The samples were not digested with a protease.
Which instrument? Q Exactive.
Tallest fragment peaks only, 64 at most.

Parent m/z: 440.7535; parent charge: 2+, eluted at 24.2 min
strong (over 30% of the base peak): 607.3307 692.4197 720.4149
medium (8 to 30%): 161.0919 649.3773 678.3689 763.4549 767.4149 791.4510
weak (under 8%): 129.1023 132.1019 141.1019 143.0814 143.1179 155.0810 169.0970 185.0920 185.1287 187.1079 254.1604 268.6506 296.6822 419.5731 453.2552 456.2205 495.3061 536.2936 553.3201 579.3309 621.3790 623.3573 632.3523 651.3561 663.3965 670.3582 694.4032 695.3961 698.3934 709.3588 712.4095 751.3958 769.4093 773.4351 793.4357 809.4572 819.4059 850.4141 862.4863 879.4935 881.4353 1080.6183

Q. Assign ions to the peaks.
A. 143.0814 -> y2-H2O | 161.0919 -> y2 | 254.1604 -> int(PR) | 296.6822 -> b5^2 | 536.2936 -> int(PRPQG) | 607.3307 -> int(PRPQGA) | 621.3790 -> a6 | 632.3523 -> b6-NH3 | 649.3773 -> b6 | 670.3582 -> y7 | 692.4197 -> a7 | 720.4149 -> b7 | 763.4549 -> a8 | 767.4149 -> y8 | 773.4351 -> b8-H2O | 791.4510 -> b8

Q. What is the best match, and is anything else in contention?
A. LPRPQGAAA - 99%